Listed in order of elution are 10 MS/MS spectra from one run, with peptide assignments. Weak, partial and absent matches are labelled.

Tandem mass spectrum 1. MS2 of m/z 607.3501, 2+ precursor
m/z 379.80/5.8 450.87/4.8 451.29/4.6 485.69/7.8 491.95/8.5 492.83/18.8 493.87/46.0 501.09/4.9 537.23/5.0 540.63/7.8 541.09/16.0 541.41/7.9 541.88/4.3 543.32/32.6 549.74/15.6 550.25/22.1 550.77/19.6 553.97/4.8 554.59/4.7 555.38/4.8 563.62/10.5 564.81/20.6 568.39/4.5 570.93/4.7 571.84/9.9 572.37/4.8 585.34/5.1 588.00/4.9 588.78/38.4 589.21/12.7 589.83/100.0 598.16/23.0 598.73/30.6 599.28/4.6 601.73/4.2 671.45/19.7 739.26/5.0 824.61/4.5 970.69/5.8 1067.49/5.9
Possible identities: {"DQNGKPVSLKK": "firm, 99%"}
Interpreted peaks:
671.45 y6
970.69 y9
550.25 y10(2+)
543.32 b5
739.26 b7
1067.49 b10
541.09 y10-H2O(2+)
598.73 prec-H2O(2+)

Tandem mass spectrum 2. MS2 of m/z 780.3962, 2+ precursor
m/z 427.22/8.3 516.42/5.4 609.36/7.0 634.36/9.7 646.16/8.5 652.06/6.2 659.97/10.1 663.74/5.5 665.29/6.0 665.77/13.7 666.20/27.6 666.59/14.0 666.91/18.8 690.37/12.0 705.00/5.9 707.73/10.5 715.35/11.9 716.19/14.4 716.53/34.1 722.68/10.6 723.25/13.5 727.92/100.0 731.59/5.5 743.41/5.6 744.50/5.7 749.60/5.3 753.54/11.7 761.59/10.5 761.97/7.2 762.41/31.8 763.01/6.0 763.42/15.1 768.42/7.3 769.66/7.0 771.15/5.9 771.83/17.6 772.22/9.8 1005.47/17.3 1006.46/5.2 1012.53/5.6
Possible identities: {"KLGGAKPNMDENASK": "firm, 99%"}
Interpreted peaks:
1005.47 y9
659.97 y13(2+)
716.53 y14(2+)
427.22 b5
1012.53 b10
634.36 b7-H2O
749.60 b8-NH3
772.22 prec-NH3(2+)
1006.46 y9+i

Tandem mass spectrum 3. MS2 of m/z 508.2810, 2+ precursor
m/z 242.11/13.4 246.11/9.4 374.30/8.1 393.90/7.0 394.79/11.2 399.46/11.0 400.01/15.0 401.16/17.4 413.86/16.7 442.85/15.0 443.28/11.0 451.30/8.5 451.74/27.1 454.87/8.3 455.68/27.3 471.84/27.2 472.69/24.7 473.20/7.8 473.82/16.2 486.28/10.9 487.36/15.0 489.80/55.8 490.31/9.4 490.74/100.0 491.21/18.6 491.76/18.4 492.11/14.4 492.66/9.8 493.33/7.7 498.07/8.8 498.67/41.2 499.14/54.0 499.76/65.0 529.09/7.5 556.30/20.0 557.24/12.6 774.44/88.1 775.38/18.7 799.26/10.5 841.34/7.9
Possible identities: {"LQGDDIKAR": "firm, 99%"}
Interpreted peaks:
246.11 y2
374.30 y3
487.36 y4
774.44 y7
451.74 y8(2+)
242.11 b2
529.09 b5
841.34 b8
499.14 prec-H2O(2+)
775.38 y7+i

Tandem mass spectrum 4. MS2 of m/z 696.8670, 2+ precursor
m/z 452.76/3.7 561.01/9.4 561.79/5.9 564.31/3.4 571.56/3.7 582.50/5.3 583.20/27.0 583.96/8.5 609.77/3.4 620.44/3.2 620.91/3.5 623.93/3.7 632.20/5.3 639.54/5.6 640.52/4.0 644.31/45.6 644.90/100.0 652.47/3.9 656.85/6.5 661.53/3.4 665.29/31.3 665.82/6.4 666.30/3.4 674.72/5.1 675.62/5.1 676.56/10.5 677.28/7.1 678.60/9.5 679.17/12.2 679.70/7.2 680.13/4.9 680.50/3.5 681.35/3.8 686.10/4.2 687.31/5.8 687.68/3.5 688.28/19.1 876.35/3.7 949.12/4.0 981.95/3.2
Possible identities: {"YKVAVDAEEGRR": "good, 90%"}
Interpreted peaks:
676.56 b6
688.28 prec-H2O(2+)

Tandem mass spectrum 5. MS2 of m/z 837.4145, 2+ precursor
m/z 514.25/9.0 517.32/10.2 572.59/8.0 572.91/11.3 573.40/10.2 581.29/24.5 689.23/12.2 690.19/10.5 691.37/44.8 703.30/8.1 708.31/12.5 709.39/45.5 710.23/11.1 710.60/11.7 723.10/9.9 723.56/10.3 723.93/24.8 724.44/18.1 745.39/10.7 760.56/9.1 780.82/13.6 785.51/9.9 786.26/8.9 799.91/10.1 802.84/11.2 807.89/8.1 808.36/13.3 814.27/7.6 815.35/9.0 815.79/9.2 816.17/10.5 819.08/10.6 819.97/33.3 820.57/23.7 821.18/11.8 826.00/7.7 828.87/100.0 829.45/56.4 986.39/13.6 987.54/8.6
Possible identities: {"TNANEVGVSREEVNR": "good, 90%"}
Interpreted peaks:
517.32 y4
572.91 y10(2+)
828.87 prec-H2O(2+)

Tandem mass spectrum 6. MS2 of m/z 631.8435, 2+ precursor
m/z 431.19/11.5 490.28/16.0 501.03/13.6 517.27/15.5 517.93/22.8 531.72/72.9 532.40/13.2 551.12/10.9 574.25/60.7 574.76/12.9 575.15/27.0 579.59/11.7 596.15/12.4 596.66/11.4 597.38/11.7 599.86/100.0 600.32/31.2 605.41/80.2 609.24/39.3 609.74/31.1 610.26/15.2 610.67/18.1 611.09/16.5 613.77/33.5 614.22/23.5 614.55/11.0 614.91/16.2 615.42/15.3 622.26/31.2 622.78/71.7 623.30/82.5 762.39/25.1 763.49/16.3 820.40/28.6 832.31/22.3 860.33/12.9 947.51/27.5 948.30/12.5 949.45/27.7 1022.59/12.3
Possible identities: {"SNEAVLM(+15.99)GIGKK": "good, 90%"}
Protein: Eukaryotic translation initiation factor isoform 4E (EIF(ISO)4E, O04663) | Organism: Arabidopsis thaliana
Interpreted peaks:
762.39 y7
531.72 y10(2+)
501.03 b5
614.22 b6
622.78 prec-H2O(2+)

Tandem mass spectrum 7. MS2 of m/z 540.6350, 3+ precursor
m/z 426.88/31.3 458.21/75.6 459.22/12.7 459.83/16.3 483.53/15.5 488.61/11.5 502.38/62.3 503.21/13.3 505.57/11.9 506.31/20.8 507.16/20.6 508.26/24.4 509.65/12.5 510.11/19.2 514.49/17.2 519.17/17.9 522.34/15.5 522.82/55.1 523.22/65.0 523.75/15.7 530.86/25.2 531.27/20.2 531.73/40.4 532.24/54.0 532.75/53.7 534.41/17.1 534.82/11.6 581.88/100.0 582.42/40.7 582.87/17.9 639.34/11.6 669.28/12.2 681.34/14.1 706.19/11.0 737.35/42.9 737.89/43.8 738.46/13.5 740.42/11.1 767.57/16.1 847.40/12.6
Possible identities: {"DRADPNALKEHLLK": "firm, 99%"}
Interpreted peaks:
767.57 y6
581.88 y10(2+)
502.38 y13(3+)
458.21 b4
669.28 b6
740.42 b7
737.89 b13(2+)
639.34 y5 or y11(2+)
534.82 prec-H2O(3+)
459.22 b4+i

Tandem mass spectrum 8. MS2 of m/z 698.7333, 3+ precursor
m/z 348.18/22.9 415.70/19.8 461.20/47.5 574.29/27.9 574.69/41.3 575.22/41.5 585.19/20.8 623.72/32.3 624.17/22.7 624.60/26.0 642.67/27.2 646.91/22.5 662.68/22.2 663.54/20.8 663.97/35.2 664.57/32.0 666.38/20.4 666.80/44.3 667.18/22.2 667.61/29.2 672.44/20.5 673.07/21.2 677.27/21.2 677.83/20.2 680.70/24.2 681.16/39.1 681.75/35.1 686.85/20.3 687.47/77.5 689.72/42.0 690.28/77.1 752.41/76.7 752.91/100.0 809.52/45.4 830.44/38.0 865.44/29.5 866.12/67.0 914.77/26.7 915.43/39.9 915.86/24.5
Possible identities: {"QHVIIPNHILVPEAERTK": "good, 90%"}
Interpreted peaks:
830.44 y7
415.70 y7(2+)
646.91 y11(2+)
752.91 y13(2+)
865.44 y15(2+)
915.43 y16(2+)
681.75 b12(2+)
672.44 b12-H2O(2+)
348.18 b3-NH3 or y9(3+)
574.29 b5-NH3 or b10-H2O(2+)

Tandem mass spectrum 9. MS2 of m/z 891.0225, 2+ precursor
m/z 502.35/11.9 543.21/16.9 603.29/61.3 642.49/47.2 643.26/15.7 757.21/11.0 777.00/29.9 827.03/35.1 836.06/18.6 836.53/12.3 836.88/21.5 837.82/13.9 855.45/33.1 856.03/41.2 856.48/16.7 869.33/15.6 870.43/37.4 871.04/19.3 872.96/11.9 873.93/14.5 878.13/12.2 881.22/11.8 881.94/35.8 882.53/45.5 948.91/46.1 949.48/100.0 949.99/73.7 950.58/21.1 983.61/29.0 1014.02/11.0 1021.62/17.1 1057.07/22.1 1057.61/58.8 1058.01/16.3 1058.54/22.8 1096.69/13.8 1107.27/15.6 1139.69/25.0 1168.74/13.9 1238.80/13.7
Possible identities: {"KPAMKEIIIDVPLASR": "good, 90%"}
Interpreted peaks:
543.21 y5
642.49 y6
757.21 y7
870.43 y8
983.61 y9
1096.69 y10
827.03 y15(2+)
1139.69 b10
1238.80 b11
881.94 prec-H2O(2+)

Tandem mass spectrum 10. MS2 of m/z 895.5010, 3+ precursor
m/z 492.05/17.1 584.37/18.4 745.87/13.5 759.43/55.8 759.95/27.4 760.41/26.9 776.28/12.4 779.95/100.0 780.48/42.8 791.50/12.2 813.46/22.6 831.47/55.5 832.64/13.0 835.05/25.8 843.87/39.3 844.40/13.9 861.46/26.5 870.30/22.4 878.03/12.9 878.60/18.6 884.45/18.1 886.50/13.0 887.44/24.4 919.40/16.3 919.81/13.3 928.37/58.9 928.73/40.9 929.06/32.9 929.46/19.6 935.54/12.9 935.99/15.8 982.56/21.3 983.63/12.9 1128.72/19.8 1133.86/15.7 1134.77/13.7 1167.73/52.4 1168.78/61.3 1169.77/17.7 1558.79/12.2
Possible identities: {"KLESSLKLYAPESAPALALNAQIEK": "tentative, 60%"}
Interpreted peaks:
886.50 y8
1167.73 y11
584.37 y11(2+)
776.28 y15(2+)
1133.86 b10
759.43 b14(2+)
843.87 b16(2+)
935.99 b18(2+)
982.56 y9-NH3
884.45 y17-H2O(2+)
983.63 y9-NH3+i
1134.77 b10+i

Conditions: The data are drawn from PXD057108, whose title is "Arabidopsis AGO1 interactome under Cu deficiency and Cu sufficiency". Organism: Arabidopsis thaliana. Sample conditions: strain: Col-0; material: seedlings; time: 12 days growth; extract: Strep-Tactin affinity purification of TST-AGO1 complexes. Digest: trypsin. The peptide ions were fragmented by CID; the mass spectrometer was Orbitrap Fusion. Fragment masses are of low resolution, good to about 0.5 m/z.